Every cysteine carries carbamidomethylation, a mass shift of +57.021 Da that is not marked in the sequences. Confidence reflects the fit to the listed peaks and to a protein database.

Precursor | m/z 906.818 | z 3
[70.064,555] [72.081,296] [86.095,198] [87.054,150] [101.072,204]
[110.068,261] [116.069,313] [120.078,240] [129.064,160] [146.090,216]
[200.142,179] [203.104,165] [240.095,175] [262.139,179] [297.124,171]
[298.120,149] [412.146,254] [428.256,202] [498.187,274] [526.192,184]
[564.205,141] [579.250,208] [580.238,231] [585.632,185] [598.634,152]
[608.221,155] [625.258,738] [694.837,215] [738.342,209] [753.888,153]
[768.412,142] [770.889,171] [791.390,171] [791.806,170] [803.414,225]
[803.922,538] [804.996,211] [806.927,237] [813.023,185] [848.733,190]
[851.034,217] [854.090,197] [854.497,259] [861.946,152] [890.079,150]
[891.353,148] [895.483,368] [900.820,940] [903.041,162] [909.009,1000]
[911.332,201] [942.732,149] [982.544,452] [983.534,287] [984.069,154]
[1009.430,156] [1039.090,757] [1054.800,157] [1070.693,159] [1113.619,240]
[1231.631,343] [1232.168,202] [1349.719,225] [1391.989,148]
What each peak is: {"immonium P": 70.064, "immonium V": 72.081, "immonium L/I": 86.095, "immonium N": 87.054, "a1+": 101.072, "immonium H": 110.068, "immonium F": 120.078, "internal GA": 129.064, "b2-NH3+": 240.095, "b3-NH3+": 297.124, "b4-NH3+": 412.146, "b5-NH3+": 526.192, "b6-NH3+": 625.258, "b7-NH3+": 738.342, "b13++": 753.888, "y14++": 768.412, "b14++": 803.414, "y8+": 854.497, "precursor-H2O+++": 900.820, "y17++": 909.009, "y18++": 982.544, "y19++": 1039.090, "y11+": 1113.619}
Rank 1: QQGDNVLFPIAWHVTGTPIIGAVER (0.90)
Mods: none
Formula: C124H192N34O35
Theoretical neutral mass: 2717.4289 Da
Matched intensity: 49%
Bonds covered: 7 of 24
From protein: Leucine--tRNA ligase (leuS, I3R1P3)
Residues: 67-91
Organism: Haloferax mediterranei
Neutral mass: 2717.432 Da
Order not fixed by the main ion series: Q1-V6, P9-A11, W12-H13, T15-T17, P18-R25

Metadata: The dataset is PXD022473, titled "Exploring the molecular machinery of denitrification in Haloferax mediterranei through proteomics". Species: Haloferax mediterranei ATCC 33500. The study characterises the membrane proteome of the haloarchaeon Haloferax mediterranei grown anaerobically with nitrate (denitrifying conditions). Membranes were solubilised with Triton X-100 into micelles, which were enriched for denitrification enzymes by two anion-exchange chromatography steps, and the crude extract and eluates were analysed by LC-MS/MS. Experimental condition: strain: R-4 (ATCC 33500); material: membrane fraction (detergent micelles); genotype: wild type; treatment: anaerobic with 50 mM nitrate (denitrifying); time: 6 days anaerobic incubation; medium: 20% salt water with 0.5% yeast extract; extract: Triton X-100 solubilised membrane proteins; method: reversed-phase peptide LC, positive ESI QTOF, Auto MS/MS. Enzymatic digestion was performed using trypsin. The method of fragmentation was CID.